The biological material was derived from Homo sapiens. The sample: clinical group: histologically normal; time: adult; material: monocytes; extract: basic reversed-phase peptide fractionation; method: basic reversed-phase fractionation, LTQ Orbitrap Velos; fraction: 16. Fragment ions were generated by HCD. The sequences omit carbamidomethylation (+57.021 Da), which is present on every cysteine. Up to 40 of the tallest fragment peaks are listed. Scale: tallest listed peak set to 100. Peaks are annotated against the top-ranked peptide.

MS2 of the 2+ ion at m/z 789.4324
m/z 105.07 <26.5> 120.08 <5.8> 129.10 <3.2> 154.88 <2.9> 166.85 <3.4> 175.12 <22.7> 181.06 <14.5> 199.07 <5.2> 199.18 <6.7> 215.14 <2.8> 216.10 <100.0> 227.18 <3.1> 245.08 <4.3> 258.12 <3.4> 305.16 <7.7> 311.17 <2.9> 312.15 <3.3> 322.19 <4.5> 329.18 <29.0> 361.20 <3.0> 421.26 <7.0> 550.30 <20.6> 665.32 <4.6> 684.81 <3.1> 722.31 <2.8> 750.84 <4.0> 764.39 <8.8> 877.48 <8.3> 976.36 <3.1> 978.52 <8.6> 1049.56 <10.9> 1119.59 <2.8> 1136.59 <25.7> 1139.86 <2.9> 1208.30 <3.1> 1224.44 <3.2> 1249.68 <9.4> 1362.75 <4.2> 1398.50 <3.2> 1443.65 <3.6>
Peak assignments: [(175.12, "y1"), (322.19, "y2"), (421.26, "y3"), (550.30, "y4"), (665.32, "y5"), (764.39, "y6"), (877.48, "y7"), (978.52, "y8"), (1049.56, "y9"), (1136.59, "y10"), (1249.68, "y11"), (1362.75, "y12"), (216.10, "b2"), (329.18, "b3"), (305.16, "y2-NH3"), (199.07, "b2-NH3"), (311.17, "b3-H2O"), (312.15, "b3-NH3"), (199.18, "internal LL-CO"), (215.14, "internal TL"), (227.18, "internal LL"), (245.08, "internal DE"), (120.08, "immonium F")]
Suggested sequence: SQLLSATLVDEVFR
Chance of being right: 0.99
Alternative assignments: -
Modified residues: none
Molecular formula: C70H116N18O23
Monoisotopic mass: 1576.8461 Da
Intensity explained: 78%
Protein's organism: Homo sapiens